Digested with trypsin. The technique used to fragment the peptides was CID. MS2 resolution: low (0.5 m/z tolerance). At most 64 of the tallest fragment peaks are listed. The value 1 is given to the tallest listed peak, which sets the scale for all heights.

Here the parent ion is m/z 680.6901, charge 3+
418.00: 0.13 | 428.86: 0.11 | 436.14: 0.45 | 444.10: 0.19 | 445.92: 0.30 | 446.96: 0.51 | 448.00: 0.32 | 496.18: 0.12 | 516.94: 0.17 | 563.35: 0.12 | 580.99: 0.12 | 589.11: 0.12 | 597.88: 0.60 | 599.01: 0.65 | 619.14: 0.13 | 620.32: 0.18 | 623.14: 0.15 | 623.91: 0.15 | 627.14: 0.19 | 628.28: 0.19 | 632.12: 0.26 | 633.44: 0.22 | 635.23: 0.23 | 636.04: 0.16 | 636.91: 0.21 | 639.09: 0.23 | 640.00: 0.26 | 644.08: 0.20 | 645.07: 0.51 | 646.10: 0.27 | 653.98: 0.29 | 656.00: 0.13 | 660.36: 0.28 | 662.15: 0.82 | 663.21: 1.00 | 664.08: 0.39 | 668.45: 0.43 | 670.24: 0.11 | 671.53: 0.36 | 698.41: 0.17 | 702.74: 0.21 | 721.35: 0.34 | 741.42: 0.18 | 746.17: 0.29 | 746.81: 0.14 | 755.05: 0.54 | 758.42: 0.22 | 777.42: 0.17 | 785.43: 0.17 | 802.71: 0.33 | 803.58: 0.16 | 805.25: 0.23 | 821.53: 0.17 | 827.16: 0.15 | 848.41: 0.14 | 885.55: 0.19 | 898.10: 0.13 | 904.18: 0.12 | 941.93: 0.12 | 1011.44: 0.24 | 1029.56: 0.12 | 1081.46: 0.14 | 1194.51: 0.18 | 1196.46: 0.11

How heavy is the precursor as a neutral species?
The neutral mass is 2039.048 Da, from (m/z − 1.00728) × 3.

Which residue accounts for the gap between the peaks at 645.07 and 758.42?
Taking the difference yields 113.35, in agreement with leucine or isoleucine (L/I), residue mass 113.08.

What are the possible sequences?
1. EMASILLSALYADLLDSSK (99%)

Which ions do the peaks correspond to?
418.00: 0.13 [?] | 428.86: 0.11 [?] | 436.14: 0.45 [y4] | 444.10: 0.19 [?] | 445.92: 0.30 [?] | 446.96: 0.51 [?] | 448.00: 0.32 [?] | 496.18: 0.12 [?] | 516.94: 0.17 [?] | 563.35: 0.12 [?] | 580.99: 0.12 [?] | 589.11: 0.12 [?] | 597.88: 0.60 [?] | 599.01: 0.65 [?] | 619.14: 0.13 [?] | 620.32: 0.18 [?] | 623.14: 0.15 [?] | 623.91: 0.15 [?] | 627.14: 0.19 [b6-H2O] | 628.28: 0.19 [?] | 632.12: 0.26 [b12^2] | 633.44: 0.22 [?] | 635.23: 0.23 [?] | 636.04: 0.16 [?] | 636.91: 0.21 [?] | 639.09: 0.23 [?] | 640.00: 0.26 [?] | 644.08: 0.20 [?] | 645.07: 0.51 [b6] | 646.10: 0.27 [b6 13C] | 653.98: 0.29 [?] | 656.00: 0.13 [?] | 660.36: 0.28 [?] | 662.15: 0.82 [y6] | 663.21: 1.00 [?] | 664.08: 0.39 [?] | 668.45: 0.43 [?] | 670.24: 0.11 [?] | 671.53: 0.36 [?] | 698.41: 0.17 [y13^2] | 702.74: 0.21 [?] | 721.35: 0.34 [?] | 741.42: 0.18 [?] | 746.17: 0.29 [?] | 746.81: 0.14 [?] | 755.05: 0.54 [y14^2] | 758.42: 0.22 [b7] | 777.42: 0.17 [y7] | 785.43: 0.17 [?] | 802.71: 0.33 [b15^2] | 803.58: 0.16 [?] | 805.25: 0.23 [?] | 821.53: 0.17 [?] | 827.16: 0.15 [?] | 848.41: 0.14 [y8] | 885.55: 0.19 [?] | 898.10: 0.13 [?] | 904.18: 0.12 [b17^2] | 941.93: 0.12 [?] | 1011.44: 0.24 [y9] | 1029.56: 0.12 [b10] | 1081.46: 0.14 [?] | 1194.51: 0.18 [?] | 1196.46: 0.11 [?]

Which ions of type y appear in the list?
y4, y6, y7, y8, y9, y13 and y14.

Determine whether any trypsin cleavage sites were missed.
Zero missed sites.